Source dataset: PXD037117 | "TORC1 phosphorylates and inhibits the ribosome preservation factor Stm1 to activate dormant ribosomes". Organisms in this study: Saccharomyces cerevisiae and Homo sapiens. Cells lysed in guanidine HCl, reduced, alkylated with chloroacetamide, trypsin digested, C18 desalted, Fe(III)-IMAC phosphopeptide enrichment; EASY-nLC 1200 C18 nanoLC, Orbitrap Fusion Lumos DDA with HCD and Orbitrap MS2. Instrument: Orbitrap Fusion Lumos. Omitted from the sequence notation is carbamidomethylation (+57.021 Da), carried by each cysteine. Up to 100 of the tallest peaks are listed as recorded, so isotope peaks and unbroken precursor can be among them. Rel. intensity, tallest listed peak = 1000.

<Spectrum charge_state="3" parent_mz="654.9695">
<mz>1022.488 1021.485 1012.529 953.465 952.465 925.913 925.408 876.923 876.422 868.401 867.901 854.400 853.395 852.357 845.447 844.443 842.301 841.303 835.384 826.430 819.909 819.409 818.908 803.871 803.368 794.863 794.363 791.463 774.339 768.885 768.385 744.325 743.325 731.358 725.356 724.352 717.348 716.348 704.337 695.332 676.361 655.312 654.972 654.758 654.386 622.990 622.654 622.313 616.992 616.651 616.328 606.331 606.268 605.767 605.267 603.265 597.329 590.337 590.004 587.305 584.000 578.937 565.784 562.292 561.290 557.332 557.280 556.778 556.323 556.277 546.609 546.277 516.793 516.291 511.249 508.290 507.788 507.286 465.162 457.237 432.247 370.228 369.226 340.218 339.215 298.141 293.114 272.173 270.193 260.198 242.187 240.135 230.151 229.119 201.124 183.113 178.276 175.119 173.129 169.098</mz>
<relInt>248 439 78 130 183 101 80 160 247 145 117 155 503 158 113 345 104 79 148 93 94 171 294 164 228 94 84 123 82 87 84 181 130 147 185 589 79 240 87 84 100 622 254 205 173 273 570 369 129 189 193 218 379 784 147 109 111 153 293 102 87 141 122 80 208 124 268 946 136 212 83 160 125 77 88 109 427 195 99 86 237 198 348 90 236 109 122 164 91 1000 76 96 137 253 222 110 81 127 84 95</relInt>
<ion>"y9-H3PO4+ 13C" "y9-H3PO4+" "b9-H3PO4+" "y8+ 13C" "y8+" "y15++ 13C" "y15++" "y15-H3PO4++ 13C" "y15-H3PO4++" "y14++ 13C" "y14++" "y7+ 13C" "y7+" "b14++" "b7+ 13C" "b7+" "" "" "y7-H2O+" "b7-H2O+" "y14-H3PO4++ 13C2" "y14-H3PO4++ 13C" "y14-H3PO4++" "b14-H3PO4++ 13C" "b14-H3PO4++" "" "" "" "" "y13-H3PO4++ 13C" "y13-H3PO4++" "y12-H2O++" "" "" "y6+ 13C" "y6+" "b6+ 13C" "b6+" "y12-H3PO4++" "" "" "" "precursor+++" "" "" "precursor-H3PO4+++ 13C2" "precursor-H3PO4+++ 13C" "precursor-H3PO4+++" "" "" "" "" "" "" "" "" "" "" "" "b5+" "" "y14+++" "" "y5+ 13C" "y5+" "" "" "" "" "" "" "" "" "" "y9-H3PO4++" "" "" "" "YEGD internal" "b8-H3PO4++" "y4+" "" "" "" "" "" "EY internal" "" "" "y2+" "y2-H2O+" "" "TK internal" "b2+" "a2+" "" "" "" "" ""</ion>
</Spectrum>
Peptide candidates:
- LDTKEEKS[+79.9663]VEYEGDLK	0.99
Modified residues: phosphorylation on S8 | Calculated monoisotopic mass: 1961.8871 Da | Error: -0.2 ppm | Bond coverage: 11 of 15 | Neutral mass: 1961.887 Da